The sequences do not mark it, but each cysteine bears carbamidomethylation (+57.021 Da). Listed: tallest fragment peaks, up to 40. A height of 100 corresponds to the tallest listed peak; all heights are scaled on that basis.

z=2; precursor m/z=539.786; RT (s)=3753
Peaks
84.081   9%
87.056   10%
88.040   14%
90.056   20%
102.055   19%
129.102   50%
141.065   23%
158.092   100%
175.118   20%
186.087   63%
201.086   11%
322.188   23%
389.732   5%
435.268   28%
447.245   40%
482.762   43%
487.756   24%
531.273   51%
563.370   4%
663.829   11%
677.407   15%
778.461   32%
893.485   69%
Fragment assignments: {"immonium K-NH3": 84.081, "a1": 87.056, "immonium D": 88.040, "a2": 158.092, "y1": 175.118, "b2": 186.087, "y2": 322.188, "y6(2+)": 389.732, "y3": 435.268, "y7(2+)": 447.245, "y8(2+)": 482.762, "prec-NH3(2+)": 531.273, "y4": 563.370, "y5": 677.407, "y6": 778.461, "y7": 893.485}
Matches:
* NADTNKLFR | almost certain, 99%
Formula: C46H75N15O15
Share of listed intensity explained: 77%
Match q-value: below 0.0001
Protein match: Aldolase/synthase (PP_1791, Q88LY5)
Protein positions: 495-503
Taxon: Pseudomonas putida
Order not shown by the fragments: none

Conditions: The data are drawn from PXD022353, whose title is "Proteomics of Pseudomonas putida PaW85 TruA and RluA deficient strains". Sample organism: Pseudomonas putida KT2440. Conditions of this sample: strain: PaW85 (KT2440 isogenic); material: whole cells; genotype: wild type; medium: M9 glucose + casamino acids; time: mid-log phase. The sample was digested using trypsin. Spectrometer: LTQ Orbitrap XL.